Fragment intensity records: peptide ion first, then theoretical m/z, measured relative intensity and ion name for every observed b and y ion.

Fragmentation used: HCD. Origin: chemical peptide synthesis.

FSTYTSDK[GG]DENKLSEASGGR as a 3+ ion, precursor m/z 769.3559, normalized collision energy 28
	904.424=100 y16++
	853.901=59 y15++
	985.956=50 y17++
	1036.480=42 y18++
	663.306=33 y7+
	776.390=21 y8+
	1079.996=21 y19++
	752.871=20 y13++
	810.385=15 y14++
	235.108=13 b2+
	447.231=11 y5+
	576.274=9 y6+
	376.194=6 y4+
	336.155=5 b3+
	509.767=5 y10++
	452.746=4 y9++
	574.289=4 y11++
	822.381=4 b13++
	1147.570=4 y11+
	289.162=3 y3+
	631.802=3 y12++
	1018.528=3 y10+
	1262.597=3 y12+
	600.266=2 b5+
	1044.463=2 b8+
	175.119=1 y1+
	499.219=1 b4+
	1159.490=1 b9+

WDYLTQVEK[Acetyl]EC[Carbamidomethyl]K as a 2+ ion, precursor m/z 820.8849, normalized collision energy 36
	302.114=100 b2+
	307.143=50 y2+
	606.292=47 y4+
	735.334=36 y5+
	1063.509=33 y8+
	834.403=30 y6+
	465.177=28 b3+
	436.186=17 y3+
	962.461=10 y7+
	1176.593=9 y9+
	147.113=7 y1+
	1339.656=4 y10+
	532.258=2 y8++
	578.261=2 b4+
	1454.683=2 y11+

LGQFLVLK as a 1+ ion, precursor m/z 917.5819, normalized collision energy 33
	446.240=100 b4+
	299.171=83 b3+
	559.324=71 b5+
	658.392=54 b6+
	359.265=45 y3+
	472.349=33 y4+
	260.197=26 y2+
	147.113=19 y1+
	619.418=17 y5+
	771.476=14 b7+
	804.498=10 y7+
	747.476=6 y6+
	171.113=5 b2+